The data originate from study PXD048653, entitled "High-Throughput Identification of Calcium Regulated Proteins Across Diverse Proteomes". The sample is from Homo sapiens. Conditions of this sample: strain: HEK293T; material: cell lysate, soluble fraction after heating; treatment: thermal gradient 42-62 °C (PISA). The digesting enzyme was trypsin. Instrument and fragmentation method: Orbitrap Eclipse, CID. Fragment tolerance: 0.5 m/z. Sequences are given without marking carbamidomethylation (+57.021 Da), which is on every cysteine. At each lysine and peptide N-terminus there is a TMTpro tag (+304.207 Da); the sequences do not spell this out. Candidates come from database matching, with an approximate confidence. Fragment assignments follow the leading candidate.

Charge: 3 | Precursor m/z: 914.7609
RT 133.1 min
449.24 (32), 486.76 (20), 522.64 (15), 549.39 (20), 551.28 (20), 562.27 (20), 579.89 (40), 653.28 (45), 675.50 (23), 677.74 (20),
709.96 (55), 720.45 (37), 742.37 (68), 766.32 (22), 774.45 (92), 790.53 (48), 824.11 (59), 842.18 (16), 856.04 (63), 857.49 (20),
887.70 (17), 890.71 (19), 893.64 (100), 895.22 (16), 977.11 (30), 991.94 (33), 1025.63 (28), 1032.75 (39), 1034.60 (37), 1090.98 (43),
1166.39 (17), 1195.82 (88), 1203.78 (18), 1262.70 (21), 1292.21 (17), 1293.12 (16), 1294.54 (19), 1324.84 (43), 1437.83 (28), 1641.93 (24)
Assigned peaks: 449.24: y4, 562.27: y5 +I, 675.50: y6 +I, 790.53: y7 +D, 1032.75: y9 +LE, 1195.82: y10 +Y, 1324.84: y11 +E, 1437.83: y12 +L, 1641.93: y14 +GM(+15.99), 720.45: b4, 857.49: b5 +H, 486.76: b6(2+) +D, 551.28: b7(2+) +E, 579.89: b8(2+) +G, 653.28: b9(2+) +M(+15.99), 709.96: b10(2+) +L, 774.45: b11(2+) +E, 856.04: b12(2+) +Y, 977.11: b14(2+) +LE, 1034.60: b15(2+) +D, 1090.98: b16(2+) +I, 1025.63: b15-H2O(2+)
Candidate sequences:
1. GQTEHDEGM(+15.99)LEYLEDIIGCGR - 0.99
Molecular formula: C108[13C]7H181N29[15N]2O42S2 | Monoisotopic mass: 2741.2597 Da | Share of listed intensity explained: 63% | Bonds covered: 13 of 20 | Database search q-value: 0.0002 | From protein: Structural maintenance of chromosomes protein 4 (SMC4, Q9NTJ3) | Order not fixed by the main ion series: G1-E4, L13-E14, G18-R21